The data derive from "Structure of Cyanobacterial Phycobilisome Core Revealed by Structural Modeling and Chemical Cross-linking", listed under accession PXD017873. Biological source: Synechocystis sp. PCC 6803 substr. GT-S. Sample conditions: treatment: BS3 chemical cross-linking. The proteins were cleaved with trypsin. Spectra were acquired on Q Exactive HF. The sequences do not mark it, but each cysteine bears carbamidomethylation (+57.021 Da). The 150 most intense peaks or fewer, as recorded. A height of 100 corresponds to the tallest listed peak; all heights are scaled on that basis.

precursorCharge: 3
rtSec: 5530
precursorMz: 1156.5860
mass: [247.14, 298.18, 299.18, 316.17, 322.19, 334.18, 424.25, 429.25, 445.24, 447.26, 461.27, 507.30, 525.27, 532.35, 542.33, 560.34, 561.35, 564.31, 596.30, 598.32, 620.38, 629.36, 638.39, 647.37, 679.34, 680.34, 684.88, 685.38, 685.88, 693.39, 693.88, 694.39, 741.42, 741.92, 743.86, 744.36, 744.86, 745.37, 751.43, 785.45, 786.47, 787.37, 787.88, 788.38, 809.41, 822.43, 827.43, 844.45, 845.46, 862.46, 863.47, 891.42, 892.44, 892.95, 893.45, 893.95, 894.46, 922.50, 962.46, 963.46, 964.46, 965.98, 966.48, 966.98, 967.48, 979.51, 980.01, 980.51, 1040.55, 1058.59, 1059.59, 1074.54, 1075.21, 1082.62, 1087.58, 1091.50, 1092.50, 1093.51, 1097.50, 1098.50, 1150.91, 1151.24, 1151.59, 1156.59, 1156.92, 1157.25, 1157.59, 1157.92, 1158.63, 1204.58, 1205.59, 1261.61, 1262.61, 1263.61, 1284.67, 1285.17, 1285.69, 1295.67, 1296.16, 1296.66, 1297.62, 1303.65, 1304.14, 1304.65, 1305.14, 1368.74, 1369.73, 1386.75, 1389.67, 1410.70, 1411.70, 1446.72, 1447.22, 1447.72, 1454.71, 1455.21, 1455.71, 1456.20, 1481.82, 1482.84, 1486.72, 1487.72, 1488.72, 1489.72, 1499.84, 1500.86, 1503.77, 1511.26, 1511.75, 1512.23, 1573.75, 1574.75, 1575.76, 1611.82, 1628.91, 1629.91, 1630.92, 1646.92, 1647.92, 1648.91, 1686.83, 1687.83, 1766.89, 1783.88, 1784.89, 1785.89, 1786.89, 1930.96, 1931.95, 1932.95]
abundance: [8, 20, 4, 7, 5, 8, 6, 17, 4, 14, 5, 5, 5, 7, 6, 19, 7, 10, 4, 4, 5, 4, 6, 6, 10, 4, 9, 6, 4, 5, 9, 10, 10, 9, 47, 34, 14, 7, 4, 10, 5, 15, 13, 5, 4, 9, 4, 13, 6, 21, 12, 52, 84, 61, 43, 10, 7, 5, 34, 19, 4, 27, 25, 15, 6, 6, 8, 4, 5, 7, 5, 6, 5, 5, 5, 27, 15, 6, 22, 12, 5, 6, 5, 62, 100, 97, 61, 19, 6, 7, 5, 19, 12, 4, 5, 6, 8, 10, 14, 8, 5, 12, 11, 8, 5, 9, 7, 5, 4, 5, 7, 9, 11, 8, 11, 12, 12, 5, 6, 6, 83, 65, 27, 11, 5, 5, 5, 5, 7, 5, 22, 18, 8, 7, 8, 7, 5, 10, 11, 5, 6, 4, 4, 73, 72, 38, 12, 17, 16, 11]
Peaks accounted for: none made
First choice: unassigned